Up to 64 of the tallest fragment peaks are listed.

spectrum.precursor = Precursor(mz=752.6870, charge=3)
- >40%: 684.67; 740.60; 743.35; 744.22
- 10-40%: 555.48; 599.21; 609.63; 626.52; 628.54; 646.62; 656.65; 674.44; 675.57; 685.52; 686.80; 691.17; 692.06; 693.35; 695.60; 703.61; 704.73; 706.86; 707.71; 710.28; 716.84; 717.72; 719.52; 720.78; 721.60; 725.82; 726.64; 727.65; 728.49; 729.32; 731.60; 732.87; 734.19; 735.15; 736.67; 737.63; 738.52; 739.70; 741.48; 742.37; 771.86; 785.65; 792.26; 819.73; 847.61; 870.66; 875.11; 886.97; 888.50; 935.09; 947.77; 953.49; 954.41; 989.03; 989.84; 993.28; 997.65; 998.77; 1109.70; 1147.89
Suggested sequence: HPNADSLYVEEIDVGEDTPR, probability 90%
Elemental formula: C96H146N26O37
Monoisotopic mass: 2255.0342 Da
Matched intensity: 18%
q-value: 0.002
Neutral mass: 2255.039 Da
Peak annotations: 628.54 -> b11²⁺, 674.44 -> y6, 675.57 -> y6 isotope, 684.67 -> b12²⁺, 735.15 -> b7, 792.26 -> b14²⁺, 888.50 -> y8, 954.41 -> y17²⁺, 993.28 -> b18²⁺

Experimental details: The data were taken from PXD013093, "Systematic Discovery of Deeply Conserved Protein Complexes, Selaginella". Species: Selaginella moellendorffii. Digestion was done with trypsin. For these measurements the instrument was Orbitrap Fusion Lumos. Fragment masses are of low resolution, good to about 0.5 m/z.